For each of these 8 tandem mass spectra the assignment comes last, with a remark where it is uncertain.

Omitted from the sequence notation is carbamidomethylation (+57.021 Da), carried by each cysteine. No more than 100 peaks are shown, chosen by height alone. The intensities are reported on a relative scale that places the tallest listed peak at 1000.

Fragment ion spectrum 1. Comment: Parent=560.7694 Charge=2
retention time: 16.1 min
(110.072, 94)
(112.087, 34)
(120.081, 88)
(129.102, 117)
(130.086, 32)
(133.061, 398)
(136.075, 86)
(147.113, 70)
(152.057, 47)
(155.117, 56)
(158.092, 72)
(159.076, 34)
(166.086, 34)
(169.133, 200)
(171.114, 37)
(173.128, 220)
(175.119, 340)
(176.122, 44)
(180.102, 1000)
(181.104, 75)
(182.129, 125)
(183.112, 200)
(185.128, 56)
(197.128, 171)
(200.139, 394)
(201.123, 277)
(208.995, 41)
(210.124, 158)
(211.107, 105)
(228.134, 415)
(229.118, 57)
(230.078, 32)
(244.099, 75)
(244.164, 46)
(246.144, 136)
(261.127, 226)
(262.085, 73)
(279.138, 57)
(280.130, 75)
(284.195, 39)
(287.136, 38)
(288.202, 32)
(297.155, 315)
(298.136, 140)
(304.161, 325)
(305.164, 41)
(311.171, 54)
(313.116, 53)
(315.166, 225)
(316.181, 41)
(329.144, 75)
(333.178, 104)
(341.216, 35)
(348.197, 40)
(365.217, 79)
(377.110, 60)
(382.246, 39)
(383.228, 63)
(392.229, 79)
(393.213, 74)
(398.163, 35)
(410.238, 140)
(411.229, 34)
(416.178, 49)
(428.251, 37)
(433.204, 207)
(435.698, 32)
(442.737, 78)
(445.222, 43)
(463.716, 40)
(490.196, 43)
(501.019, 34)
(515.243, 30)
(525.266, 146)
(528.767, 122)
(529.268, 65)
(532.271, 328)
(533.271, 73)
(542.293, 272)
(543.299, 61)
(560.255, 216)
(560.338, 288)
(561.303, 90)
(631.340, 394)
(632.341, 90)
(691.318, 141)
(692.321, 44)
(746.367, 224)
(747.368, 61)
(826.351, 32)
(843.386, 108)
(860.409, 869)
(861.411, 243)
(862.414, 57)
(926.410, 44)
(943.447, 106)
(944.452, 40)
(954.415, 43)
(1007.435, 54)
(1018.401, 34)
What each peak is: 112.09 [immonium R-17], 158.09 [y1-17], 175.12 [y1], 176.12 [y1 13C], 197.13 [b2-64], 261.13 [b2], 287.14 [y2-17], 304.16 [y2], 305.16 [y2 13C], 311.17 [b3-64], 329.14 [internal NDV], 377.11 [internal M[Oxidation]ND], 416.18 [y3-17], 433.20 [y3], 490.20 [b4], 515.24 [y4-17], 525.27 [b5-64], 528.77 [precursor-64^2+], 529.27 [precursor-64^2+ 13C], 532.27 [y4], 533.27 [y4 13C], 631.34 [y5], 632.34 [y5 13C], 746.37 [y6], 747.37 [y6 13C], 843.39 [y7-17], 860.41 [y7], 861.41 [y7 13C], 862.41 [y7 13C2], 943.45 [y8-64], 944.45 [y8-64 13C], 1007.44 [y8]
Hits:
- LM[Oxidation]NDVVEER (secure, 99%)
Calculated monoisotopic mass: 1119.5230 Da | Order not fixed by the main ion series: none

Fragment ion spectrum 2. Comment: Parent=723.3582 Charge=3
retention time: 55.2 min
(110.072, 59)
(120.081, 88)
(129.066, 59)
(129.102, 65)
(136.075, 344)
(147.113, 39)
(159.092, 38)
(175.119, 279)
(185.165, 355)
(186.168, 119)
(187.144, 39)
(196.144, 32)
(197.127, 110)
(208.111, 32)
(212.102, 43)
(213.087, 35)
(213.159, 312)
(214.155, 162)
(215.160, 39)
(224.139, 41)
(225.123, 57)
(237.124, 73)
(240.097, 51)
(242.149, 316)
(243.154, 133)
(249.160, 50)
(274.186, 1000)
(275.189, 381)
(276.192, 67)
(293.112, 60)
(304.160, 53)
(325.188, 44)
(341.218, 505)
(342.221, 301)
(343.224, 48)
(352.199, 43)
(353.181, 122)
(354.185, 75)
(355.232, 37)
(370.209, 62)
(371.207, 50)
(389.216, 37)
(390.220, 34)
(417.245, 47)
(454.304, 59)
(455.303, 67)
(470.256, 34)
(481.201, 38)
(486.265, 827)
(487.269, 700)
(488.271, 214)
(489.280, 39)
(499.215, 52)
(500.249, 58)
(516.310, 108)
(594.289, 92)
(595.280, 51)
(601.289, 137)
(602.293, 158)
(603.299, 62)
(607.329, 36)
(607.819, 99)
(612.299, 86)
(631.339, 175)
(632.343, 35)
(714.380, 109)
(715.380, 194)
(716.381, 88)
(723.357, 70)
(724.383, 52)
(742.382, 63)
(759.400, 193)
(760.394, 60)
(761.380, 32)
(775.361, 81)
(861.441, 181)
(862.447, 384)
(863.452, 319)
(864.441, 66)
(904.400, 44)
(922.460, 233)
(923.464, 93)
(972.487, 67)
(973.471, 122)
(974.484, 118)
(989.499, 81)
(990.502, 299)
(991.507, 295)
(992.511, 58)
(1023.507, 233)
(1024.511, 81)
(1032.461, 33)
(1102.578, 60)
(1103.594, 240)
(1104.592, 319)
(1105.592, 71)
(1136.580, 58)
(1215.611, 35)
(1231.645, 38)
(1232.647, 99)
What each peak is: 136.08 [immonium Y], 175.12 [y1], 212.10 [b2], 304.16 [y2], 417.25 [y3], 481.20 [b5-18], 499.22 [b5], 516.31 [y4], 594.29 [b6-18], 612.30 [b6], 631.34 [y5], 632.34 [y5 13C], 723.36 [precursor^3+], 759.40 [y6], 775.36 [b7], 904.40 [b8], 922.46 [y7], 923.46 [y7 13C], 1023.51 [y8], 1024.51 [y8 13C], 1032.46 [b9], 1136.58 [y9]
Hits:
- NPDATLYEQLTYQDVLER (secure, 99%)
Calculated monoisotopic mass: 2167.0433 Da | Order not fixed by the main ion series: N1-P2, D3-T5

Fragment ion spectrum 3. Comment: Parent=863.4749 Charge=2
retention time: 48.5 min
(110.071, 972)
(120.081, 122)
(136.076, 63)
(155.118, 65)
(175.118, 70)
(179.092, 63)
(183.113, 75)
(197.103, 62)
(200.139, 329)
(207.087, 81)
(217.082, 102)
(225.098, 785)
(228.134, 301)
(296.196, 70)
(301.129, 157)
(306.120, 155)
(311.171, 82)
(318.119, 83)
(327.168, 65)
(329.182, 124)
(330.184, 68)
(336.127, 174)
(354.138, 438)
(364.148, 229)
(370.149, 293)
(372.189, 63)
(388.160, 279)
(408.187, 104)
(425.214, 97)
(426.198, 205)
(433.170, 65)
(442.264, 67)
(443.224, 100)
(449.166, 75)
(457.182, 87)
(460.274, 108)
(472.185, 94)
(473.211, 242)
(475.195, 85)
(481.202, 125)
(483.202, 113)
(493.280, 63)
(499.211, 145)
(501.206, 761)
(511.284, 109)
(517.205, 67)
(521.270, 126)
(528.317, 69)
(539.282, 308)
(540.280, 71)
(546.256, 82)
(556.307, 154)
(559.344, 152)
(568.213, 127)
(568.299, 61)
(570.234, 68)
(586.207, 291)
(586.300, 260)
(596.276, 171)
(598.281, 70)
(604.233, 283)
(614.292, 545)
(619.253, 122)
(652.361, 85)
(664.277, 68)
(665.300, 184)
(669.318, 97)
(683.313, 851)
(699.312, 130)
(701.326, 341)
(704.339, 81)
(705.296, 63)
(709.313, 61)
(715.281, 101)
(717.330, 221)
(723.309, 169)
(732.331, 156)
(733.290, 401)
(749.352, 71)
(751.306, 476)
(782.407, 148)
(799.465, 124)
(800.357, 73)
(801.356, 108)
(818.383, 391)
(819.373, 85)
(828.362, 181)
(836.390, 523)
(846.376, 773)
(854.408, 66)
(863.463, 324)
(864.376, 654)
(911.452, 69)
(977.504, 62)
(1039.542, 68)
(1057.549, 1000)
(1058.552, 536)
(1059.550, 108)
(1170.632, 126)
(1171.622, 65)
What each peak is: 200.14 [a2], 228.13 [b2], 372.19 [b4], 425.21 [b5-18], 426.20 [b5-17], 442.26 [y4-18], 443.22 [b5], 460.27 [y4], 539.28 [b6-17], 540.28 [b6-17 13C], 556.31 [b6], 559.34 [y5], 652.36 [b7-17], 1039.54 [y11-18], 1057.55 [y11], 1058.55 [y11 13C], 1059.55 [y11 13C2], 1170.63 [y12]
Hits:
- NIGSALLPGATGDVALEK (secure, 99%)
Calculated monoisotopic mass: 1724.9309 Da | Order not fixed by the main ion series: N1-I2, G3-S4, P8-D13, A15-K18

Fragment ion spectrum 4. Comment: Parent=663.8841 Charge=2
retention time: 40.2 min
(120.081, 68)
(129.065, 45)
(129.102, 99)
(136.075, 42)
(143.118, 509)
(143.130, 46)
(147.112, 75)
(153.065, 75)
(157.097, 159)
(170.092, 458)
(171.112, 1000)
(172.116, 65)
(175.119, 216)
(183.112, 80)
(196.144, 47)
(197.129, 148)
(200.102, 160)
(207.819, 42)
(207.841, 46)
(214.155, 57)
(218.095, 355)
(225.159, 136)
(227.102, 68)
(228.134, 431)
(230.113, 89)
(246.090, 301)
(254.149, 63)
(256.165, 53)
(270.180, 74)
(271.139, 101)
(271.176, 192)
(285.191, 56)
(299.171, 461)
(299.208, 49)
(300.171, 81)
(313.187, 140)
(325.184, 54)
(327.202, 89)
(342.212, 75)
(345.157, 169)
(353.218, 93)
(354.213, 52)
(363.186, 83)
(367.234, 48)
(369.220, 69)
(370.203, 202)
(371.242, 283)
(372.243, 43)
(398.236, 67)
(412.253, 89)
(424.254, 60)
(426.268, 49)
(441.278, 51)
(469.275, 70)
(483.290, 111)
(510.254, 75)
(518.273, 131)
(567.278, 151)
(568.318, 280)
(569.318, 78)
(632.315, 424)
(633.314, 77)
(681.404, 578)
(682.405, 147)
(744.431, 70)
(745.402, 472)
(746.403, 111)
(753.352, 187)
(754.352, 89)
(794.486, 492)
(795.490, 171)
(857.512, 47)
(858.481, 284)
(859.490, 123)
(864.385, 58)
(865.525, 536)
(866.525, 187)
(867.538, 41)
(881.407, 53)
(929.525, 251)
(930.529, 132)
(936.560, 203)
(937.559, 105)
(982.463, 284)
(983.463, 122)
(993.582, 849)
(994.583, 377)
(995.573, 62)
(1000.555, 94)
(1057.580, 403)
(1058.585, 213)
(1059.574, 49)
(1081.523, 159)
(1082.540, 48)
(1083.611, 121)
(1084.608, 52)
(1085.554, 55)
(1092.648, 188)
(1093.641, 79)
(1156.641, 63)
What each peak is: 143.12 [a2], 171.11 [b2], 172.12 [b2 13C], 175.12 [y1], 200.10 [internal GAA], 228.13 [internal AVG], 256.17 [internal AAL], 270.18 [b3], 299.17 [internal AVGA], 299.21 [a4], 300.17 [internal AVGA 13C], 313.19 [internal GAAL], 327.20 [b4], 354.21 [y3-17], 371.24 [y3], 372.24 [y3 13C], 398.24 [b5], 412.25 [internal ALLN], 441.28 [a6], 469.28 [b6], 518.27 [y4], 568.32 [y5-64], 569.32 [y5-64 13C], 632.32 [y5], 633.31 [y5 13C], 681.40 [y6-64], 682.41 [y6-64 13C], 745.40 [y6], 746.40 [y6 13C], 794.49 [y7-64], 795.49 [y7-64 13C], 858.48 [y7], 859.49 [y7 13C], 865.53 [y8-64], 866.53 [y8-64 13C], 929.53 [y8], 930.53 [y8 13C], 936.56 [y9-64], 937.56 [y9-64 13C], 993.58 [y10-64], 994.58 [y10-64 13C], 1000.56 [y9], 1057.58 [y10], 1058.59 [y10 13C], 1092.65 [y11-64], 1156.64 [y11]
Hits:
- VAVGAALLNM[Oxidation]PVR (secure, 99%)
Calculated monoisotopic mass: 1325.7489 Da | Order not fixed by the main ion series: V1-A2, P11-V12

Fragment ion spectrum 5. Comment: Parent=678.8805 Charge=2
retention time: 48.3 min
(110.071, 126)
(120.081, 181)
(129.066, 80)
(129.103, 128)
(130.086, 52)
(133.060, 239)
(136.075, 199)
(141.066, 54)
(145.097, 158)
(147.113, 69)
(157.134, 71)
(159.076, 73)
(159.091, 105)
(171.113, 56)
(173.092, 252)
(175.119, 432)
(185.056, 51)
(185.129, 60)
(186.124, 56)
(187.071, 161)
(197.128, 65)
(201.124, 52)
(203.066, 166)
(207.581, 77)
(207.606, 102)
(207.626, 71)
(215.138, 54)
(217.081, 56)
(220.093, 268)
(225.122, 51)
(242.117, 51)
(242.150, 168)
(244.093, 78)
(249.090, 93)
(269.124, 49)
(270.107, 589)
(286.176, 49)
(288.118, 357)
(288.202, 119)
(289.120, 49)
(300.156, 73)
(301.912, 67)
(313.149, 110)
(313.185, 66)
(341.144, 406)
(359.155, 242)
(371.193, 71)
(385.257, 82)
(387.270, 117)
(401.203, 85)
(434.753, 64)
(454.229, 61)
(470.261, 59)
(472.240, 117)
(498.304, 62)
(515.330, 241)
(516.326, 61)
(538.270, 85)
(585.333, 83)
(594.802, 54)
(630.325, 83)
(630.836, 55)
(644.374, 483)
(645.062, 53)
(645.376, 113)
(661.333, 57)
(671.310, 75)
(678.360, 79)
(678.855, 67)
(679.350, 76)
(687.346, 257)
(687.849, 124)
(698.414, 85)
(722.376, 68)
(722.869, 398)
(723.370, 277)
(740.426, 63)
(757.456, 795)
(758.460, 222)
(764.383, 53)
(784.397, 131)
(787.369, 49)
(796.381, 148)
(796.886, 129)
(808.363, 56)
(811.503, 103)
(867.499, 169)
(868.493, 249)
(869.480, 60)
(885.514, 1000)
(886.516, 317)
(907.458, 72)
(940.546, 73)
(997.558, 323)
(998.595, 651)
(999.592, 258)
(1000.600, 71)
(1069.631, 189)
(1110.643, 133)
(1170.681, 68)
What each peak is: 145.10 [internal TA-28], 157.13 [internal AL-28], 159.08 [a2], 173.09 [internal TA], 175.12 [y1], 185.13 [internal AL], 187.07 [b2], 217.08 [internal DT], 242.15 [internal LQ], 270.11 [b3-18], 286.18 [internal TAL], 288.12 [b3], 288.20 [y2], 289.12 [b3 13C], 313.19 [internal ALQ], 341.14 [b4-18], 359.16 [b4], 371.19 [internal QLE], 387.27 [y3], 401.20 [internal DTAL], 454.23 [b5-18], 470.26 [internal LEQV], 472.24 [b5], 498.30 [y4-17], 515.33 [y4], 644.37 [y5], 645.38 [y5 13C], 740.43 [y6-17], 757.46 [y6], 758.46 [y6 13C], 867.50 [y7-18], 868.49 [y7-17], 885.51 [y7], 886.52 [y7 13C], 998.60 [y8], 999.59 [y8 13C], 1000.60 [y8 13C2], 1069.63 [y9], 1170.68 [y10]
Hits:
- ADTALQLEQVLR (secure, 99%)
Calculated monoisotopic mass: 1355.7409 Da | Order not fixed by the main ion series: A1-D2

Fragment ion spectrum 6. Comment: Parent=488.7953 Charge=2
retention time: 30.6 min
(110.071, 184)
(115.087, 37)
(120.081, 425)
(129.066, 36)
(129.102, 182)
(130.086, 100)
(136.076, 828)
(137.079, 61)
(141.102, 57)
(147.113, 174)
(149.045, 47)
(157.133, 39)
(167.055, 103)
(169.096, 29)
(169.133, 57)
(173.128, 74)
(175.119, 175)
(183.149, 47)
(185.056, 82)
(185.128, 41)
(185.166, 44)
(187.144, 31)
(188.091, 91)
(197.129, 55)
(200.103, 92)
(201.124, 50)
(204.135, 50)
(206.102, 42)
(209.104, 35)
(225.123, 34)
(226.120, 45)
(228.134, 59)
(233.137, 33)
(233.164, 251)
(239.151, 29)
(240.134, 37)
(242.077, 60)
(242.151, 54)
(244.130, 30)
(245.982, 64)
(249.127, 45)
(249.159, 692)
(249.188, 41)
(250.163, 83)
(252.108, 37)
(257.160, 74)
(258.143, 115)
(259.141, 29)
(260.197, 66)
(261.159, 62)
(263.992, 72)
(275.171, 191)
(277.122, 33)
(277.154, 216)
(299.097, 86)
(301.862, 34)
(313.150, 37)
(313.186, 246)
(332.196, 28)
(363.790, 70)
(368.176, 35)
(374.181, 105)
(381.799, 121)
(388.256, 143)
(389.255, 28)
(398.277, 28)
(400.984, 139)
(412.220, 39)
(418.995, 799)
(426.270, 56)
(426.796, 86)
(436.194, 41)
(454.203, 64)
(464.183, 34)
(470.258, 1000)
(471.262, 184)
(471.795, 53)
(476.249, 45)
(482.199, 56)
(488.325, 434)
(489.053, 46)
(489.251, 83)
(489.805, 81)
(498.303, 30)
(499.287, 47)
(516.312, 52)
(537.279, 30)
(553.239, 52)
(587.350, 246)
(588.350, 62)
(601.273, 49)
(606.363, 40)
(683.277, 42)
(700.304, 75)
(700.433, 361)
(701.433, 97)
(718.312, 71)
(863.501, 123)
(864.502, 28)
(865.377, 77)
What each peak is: 129.10 [y1-18], 130.09 [y1-17], 136.08 [immonium Y], 137.08 [immonium Y 13C], 147.11 [y1], 249.16 [a2], 250.16 [a2 13C], 257.16 [y2-18], 258.14 [y2-17], 259.14 [b2-18], 275.17 [y2], 277.15 [b2], 313.19 [internal LAQ], 388.26 [y3], 389.26 [y3 13C], 426.27 [internal LAQI], 476.25 [internal YLAQ], 498.30 [y4-18], 499.29 [y4-17], 516.31 [y4], 587.35 [y5], 588.35 [y5 13C], 700.43 [y6], 701.43 [y6 13C], 863.50 [y7], 864.50 [y7 13C]
Hits:
- LYLAQIQK (uncertain, 50%)
- LYLAQLQK (uncertain, 50%)

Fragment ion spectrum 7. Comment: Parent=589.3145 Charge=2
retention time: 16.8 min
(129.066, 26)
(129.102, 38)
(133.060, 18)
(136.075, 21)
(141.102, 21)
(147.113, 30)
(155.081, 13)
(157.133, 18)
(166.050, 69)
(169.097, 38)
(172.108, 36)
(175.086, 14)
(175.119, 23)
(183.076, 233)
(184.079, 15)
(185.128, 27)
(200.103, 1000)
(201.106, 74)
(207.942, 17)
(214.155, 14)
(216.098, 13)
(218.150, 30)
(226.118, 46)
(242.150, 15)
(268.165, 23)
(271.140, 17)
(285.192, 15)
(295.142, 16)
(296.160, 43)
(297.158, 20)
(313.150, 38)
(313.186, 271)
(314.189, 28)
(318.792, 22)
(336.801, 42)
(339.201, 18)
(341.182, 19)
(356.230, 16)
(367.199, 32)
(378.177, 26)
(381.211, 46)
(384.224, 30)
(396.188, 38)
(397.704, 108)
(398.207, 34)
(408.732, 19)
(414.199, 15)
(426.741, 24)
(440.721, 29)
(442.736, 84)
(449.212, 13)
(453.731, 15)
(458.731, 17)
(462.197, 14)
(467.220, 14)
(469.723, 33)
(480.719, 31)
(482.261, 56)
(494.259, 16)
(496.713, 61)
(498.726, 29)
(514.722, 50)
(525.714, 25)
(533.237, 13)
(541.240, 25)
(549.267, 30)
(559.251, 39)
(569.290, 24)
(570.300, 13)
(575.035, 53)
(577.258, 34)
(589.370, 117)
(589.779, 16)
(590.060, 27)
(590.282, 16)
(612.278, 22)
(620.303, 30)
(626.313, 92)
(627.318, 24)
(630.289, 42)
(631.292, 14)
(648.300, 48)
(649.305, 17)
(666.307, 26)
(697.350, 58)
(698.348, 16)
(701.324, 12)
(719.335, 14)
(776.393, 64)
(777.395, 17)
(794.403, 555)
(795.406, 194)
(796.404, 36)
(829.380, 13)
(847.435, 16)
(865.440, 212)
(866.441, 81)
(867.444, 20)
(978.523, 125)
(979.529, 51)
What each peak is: 129.07 [internal AG], 129.10 [y1-18], 136.08 [immonium Y], 141.10 [internal AP-28], 147.11 [y1], 157.13 [internal IA-28], 169.10 [internal AP], 172.11 [a2], 183.08 [b2-17], 184.08 [b2-17 13C], 185.13 [internal IA], 200.10 [b2], 201.11 [b2 13C], 214.16 [internal QI-28], 216.10 [internal AGS], 218.15 [y2], 226.12 [internal PAG], 242.15 [internal QI], 285.19 [a3], 296.16 [b3-17], 297.16 [internal APAG], 313.15 [internal PAGS], 313.19 [b3], 314.19 [b3 13C], 356.23 [a4], 367.20 [b4-17], 381.21 [y3], 384.22 [b4], 397.70 [y8^2+], 398.21 [y8^2+ 13C], 414.20 [internal PAGST], 482.26 [y4], 569.29 [y5], 577.26 [internal PAGSTY], 626.31 [y6], 627.32 [y6 13C], 697.35 [y7], 698.35 [y7 13C], 776.39 [y8-18], 777.40 [y8-18 13C], 794.40 [y8], 795.41 [y8 13C], 796.40 [y8 13C2], 847.44 [y9-18], 865.44 [y9], 866.44 [y9 13C], 867.44 [y9 13C2], 978.52 [y10], 979.53 [y10 13C]
Hits:
- AQIAPAGSTYAK (secure, 99%)
Calculated monoisotopic mass: 1176.6139 Da | Order not fixed by the main ion series: A1-Q2

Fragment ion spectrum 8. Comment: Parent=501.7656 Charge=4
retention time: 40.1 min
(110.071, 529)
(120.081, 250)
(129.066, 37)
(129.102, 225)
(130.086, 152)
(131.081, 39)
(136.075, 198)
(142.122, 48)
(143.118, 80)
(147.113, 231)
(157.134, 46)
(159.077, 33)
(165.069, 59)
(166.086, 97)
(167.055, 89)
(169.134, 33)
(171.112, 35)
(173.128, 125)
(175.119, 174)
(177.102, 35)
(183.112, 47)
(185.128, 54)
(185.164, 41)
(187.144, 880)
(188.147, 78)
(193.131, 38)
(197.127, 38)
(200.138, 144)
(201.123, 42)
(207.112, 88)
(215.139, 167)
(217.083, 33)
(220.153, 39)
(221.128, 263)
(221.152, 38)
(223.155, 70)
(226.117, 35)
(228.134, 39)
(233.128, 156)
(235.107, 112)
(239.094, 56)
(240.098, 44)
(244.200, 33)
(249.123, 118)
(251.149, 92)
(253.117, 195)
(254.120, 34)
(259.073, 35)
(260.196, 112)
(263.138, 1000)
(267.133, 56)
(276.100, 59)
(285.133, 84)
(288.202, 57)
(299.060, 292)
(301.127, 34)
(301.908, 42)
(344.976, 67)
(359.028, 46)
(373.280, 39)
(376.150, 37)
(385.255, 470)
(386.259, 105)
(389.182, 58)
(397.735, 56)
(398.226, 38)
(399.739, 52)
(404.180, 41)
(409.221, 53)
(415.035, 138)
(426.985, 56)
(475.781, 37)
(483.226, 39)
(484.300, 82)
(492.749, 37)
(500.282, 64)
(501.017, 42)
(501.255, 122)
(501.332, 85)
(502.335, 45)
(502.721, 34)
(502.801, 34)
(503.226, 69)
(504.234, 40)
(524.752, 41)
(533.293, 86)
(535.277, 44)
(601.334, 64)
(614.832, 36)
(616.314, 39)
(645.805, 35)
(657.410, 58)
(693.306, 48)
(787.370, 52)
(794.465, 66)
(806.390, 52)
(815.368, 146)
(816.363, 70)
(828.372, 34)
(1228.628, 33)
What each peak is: 110.07 [immonium H], 175.12 [y1], 193.13 [y3^2+], 259.07 [b2-17], 276.10 [b2], 288.20 [y2], 385.26 [y3], 386.26 [y3 13C], 389.18 [b3], 524.75 [b9^2+], 601.33 [y5], 616.31 [b5], 645.81 [b11^2+]
Hits:
- M[Oxidation]QLNITGHHIEITDPLR (secure, 99%)
Calculated monoisotopic mass: 2003.0258 Da | Order not fixed by the main ion series: M1-Q2, N4-I5, T6-H9, I10-E11, T13-D14

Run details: Enzyme used for proteolysis: trypsin. Fragment spectra were generated by HCD and measured on Q Exactive.